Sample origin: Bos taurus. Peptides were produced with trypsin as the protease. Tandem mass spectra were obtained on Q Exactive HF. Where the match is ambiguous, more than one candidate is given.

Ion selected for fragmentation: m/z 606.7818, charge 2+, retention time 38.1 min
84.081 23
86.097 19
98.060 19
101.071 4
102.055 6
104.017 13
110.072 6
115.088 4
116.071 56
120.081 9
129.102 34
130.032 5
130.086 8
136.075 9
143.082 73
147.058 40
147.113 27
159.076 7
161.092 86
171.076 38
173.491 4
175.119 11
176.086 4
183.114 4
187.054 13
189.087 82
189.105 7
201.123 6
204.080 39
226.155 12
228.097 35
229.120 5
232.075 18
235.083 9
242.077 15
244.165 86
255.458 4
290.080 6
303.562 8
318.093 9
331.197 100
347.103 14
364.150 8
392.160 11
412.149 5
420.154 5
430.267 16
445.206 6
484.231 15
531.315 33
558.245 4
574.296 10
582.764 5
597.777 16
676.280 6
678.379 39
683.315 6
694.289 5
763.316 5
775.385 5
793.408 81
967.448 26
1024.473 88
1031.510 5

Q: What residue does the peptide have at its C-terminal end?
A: Lysine (K).

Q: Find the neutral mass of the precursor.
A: 1211.549 Da [(m/z − 1.00728) × 2].

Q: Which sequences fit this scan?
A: STGC(+71.04)DFTVSPK
Reliability: 0.99
Alternatives: -

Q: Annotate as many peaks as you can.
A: y1 147.113; y2 244.165; y3 331.197; y4 430.267; y5 531.315; y6 678.379; y7 793.408; y8 967.448; y8²⁺ 484.231; y9 1024.473; b2 189.087; b4 420.154; y1-H2O 129.102; y1-NH3 130.086; y2-H2O 226.155; b2-H2O 171.076; b3-H2O 228.097; a2 161.092; a4 392.160; precursor-H2O²⁺ 597.777; internal-TG 159.076; internal-TV-H2O 183.114; internal-TV 201.123; internal-GC(+71.04)-CO 204.080; internal-GC(+71.04) 232.075; internal-C(+71.04)D 290.080; internal-GC(+71.04)D 347.103; internal-DFT 364.150; immonium K-NH3 84.081; immonium F 120.081

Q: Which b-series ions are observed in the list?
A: b2 and b4.

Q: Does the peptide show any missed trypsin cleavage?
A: None were missed.